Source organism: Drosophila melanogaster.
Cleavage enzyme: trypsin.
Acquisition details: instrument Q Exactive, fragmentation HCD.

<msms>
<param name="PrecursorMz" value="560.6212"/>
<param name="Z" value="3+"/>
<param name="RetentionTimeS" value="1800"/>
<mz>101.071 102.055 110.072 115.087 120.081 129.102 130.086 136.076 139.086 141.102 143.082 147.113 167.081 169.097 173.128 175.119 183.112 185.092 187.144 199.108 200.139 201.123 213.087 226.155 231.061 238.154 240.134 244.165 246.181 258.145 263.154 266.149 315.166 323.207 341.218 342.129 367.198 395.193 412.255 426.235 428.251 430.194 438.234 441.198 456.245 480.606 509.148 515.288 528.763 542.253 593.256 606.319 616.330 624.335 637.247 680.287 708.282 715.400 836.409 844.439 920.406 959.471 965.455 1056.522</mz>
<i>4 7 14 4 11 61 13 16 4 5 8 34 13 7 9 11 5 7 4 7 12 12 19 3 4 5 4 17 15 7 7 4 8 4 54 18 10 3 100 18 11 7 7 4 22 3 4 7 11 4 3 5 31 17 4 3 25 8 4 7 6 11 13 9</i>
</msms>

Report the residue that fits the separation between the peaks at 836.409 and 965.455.
Delta = 129.046; match: glutamate (E) (residue mass 129.043).

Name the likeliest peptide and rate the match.
KEPTPAPDEVTSSPPK
Posterior probability: 99%
Competing matches: none in contention

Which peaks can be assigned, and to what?
immonium E at 102.06, y1-H2O at 129.10, y1-NH3 at 130.09, y1 at 147.11, b3-H2O++ at 169.10, y2-H2O at 226.16, b2-H2O at 240.13, y2 at 244.17, b2 at 258.15, internal PAP at 266.15, y3-H2O at 323.21, y3 at 341.22, internal PDE at 342.13, internal PTPA at 367.20, y4 at 428.25, b4-H2O at 438.23, internal PDEV at 441.20, b4 at 456.25, y5 at 515.29, y10++ at 528.76, b6-H2O at 606.32, y6 at 616.33, b6 at 624.34, y7 at 715.40, b8 at 836.41, y8 at 844.44, y9 at 959.47, b9 at 965.46, y10 at 1056.52

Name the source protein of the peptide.
Recombination repair protein 1 (Rrp1, P27864), residues 130 to 145.

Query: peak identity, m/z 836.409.
The annotation at m/z 836.409 is b8, which stands for the first 8 residues (KEPTPAPD), charge 1+.